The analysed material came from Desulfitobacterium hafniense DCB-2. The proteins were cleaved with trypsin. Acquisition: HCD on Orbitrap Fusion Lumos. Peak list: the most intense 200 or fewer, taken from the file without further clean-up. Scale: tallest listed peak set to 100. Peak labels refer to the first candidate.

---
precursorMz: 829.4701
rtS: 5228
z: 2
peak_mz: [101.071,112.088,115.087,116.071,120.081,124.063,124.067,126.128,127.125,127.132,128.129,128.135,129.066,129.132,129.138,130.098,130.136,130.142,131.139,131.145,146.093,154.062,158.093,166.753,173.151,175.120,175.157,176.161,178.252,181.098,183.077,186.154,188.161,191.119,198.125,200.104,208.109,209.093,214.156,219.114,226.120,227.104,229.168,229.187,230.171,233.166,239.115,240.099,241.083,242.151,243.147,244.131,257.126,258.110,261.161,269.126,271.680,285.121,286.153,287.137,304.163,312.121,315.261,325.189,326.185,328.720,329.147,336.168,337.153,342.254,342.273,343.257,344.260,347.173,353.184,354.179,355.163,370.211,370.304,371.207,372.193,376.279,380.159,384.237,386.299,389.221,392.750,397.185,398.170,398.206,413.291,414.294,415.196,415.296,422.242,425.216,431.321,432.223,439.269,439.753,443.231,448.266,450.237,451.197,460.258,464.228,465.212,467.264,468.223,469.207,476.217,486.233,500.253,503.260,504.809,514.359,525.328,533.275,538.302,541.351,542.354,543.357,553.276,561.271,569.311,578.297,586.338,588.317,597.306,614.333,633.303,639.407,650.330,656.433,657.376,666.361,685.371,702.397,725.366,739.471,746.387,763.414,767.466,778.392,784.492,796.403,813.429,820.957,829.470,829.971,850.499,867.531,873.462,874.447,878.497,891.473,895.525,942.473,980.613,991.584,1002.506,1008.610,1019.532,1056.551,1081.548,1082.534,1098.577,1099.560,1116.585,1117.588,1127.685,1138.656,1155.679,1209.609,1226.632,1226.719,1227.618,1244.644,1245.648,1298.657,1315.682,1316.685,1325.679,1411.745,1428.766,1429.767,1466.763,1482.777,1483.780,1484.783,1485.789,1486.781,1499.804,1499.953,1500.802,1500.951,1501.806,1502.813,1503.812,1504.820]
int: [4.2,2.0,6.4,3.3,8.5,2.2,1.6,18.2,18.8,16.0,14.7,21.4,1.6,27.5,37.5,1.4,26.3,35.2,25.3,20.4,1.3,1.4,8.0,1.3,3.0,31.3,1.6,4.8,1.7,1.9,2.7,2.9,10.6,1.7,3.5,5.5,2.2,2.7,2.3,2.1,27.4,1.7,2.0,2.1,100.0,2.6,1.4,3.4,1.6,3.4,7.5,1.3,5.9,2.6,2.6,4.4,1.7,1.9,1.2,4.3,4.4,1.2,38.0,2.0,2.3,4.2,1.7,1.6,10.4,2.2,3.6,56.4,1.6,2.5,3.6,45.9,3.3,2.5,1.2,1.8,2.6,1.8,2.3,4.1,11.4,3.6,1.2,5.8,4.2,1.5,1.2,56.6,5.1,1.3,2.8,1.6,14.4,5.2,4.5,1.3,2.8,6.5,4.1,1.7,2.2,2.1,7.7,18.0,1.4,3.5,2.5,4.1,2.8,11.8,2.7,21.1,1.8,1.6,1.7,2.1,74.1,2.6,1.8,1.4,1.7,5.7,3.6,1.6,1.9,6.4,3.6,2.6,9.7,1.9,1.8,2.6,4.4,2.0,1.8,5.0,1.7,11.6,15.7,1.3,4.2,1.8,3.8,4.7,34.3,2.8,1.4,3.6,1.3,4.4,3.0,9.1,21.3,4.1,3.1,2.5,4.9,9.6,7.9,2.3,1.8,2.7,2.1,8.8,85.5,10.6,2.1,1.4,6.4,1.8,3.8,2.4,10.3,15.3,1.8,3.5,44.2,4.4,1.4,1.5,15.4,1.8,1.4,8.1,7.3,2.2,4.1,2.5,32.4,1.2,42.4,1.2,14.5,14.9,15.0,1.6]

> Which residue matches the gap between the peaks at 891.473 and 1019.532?
Delta = 128.059; match: glutamine (Q) (residue mass 128.059).

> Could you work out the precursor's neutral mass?
(m/z − 1.00728) × 2 = 1656.926 Da.

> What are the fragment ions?
- 101.07: imm(Q)
- 112.09: imm(R-NH3)
- 120.08: imm(F)
- 126.13: tag reporter
- 127.13: tag reporter
- 127.13: tag reporter
- 128.13: tag reporter
- 128.14: tag reporter
- 129.13: tag reporter
- 129.14: tag reporter
- 130.14: tag reporter
- 130.14: tag reporter
- 131.14: tag reporter
- 131.15: tag reporter
- 158.09: y1-NH3
- 175.12: y1
- 191.12: internal FA-CO
- 198.13: internal QP-CO
- 200.10: internal AQ
- 214.16: internal QL-CO
- 219.11: internal FA
- 226.12: internal QP
- 230.17: tag ion
- 233.17: internal LF-CO
- 240.10: internal QE-H2O
- 242.15: internal QL
- 257.13: internal QQ
- 258.11: internal QE
- 261.16: internal LF
- 286.15: y2-H2O
- 287.14: y2-NH3
- 304.16: y2
- 315.26: a1
- 329.15: internal AQE
- 343.26: b1
- 344.26: b1 13C
- 347.17: internal FAQ
- 354.18: internal QPQ
- 370.21: internal QQL
- 386.30: a2
- 389.22: internal QLF
- 414.29: b2
- 415.20: y3-NH3
- 415.30: b2 13C
- 425.22: internal AQPQ
- 432.22: y3
- 460.26: internal QLFA
- 467.26: internal PQQL
- 476.22: internal FAQE
- 486.23: y4-NH3
- 503.26: y4
- 514.36: a3
- 525.33: b3-NH3
- 542.35: b3
- 543.36: b3 13C
- 614.33: internal PQQLF
- 633.30: y5-NH3
- 639.41: b4
- 650.33: y5
- 685.37: internal PQQLFA
- 739.47: a5
- 746.39: y6-NH3
- 763.41: y6
- 767.47: b5
- 820.96: precursor-NH3++
- 829.47: precursor++
- 829.97: precursor++ 13C
- 867.53: a6
- 873.46: y7-H2O
- 874.45: y7-NH3
- 878.50: b6-NH3
- 891.47: y7
- 895.53: b6
- 980.61: a7
- 991.58: b7-NH3
- 1002.51: y8-NH3
- 1008.61: b7
- 1019.53: y8
- 1098.58: y9-H2O
- 1099.56: y9-NH3
- 1116.59: y9
- 1117.59: y9 13C
- 1127.69: a8
- 1138.66: b8-NH3
- 1155.68: b8
- 1226.63: y10-H2O
- 1226.72: b9
- 1227.62: y10-NH3
- 1244.64: y10
- 1245.65: y10 13C
- 1298.66: y11-NH3
- 1315.68: y11
- 1316.69: y11 13C

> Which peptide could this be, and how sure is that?
1) (tmt)-LAQPQQLFAQER - very strong

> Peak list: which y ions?
y1, y2, y3, y4, y5, y6, y7, y8, y9, y10 and y11.

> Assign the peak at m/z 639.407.
Peak at m/z 639.407, assigned b4: the first 4 residues (LAQP), charge 1+.

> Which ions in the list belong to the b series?
b1, b2, b3, b4, b5, b6, b7, b8 and b9.

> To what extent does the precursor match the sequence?
The m/z calculates to 829.4648, so the error is +6.4 ppm.